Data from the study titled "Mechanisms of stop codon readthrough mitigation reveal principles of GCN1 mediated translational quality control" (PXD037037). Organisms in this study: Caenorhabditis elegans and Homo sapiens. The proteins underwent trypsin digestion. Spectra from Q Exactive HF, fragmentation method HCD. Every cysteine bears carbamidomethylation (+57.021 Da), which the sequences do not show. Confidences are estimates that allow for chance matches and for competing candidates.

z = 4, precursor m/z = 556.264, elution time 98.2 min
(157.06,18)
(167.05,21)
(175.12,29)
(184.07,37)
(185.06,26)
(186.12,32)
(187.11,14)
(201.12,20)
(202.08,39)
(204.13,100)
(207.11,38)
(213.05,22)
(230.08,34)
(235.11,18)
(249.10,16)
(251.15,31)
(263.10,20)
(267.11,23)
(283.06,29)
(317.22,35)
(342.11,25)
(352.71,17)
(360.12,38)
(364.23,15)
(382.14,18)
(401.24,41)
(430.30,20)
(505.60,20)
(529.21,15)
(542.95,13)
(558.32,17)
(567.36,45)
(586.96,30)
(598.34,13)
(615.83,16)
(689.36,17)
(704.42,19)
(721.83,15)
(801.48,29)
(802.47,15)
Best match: NDSFDEHFDLSNPHHLIGK [99%]
Elemental formula: C98H140N28O32
Calculated mass: 2221.0188 Da
Bonds covered: 12 of 18
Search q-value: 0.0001
Source protein: Ig-like domain-containing protein (mrps-27, G5ECC9)
Position in protein: 225-243
Precursor neutral mass: 2221.027 Da
Order not shown by the fragments: N1-D2, S3-F4, D5-E6, L10-N12, G18-K19
Identified fragments:
204.13: y2 +GK
317.22: y3 +I
430.30: y4 +L
567.36: y5 +H
704.42: y6 +H
352.71: y6++
801.48: y7 +P
401.24: y7++
558.32: y10++ +LSN
615.83: y11++ +D
689.36: y12++ +F
505.60: y13+++ +H
586.96: y15+++ +DE
230.08: b2 +ND
186.12: y2-H2O
187.11: y2-NH3
213.05: b2-NH3
202.08: a2
201.12: internal LS
249.10: internal EH-H2O
251.15: internal HL
263.10: internal FD
267.11: internal EH
364.23: internal HLI
382.14: internal DEH
529.21: internal FDEH
598.34: internal PHHLI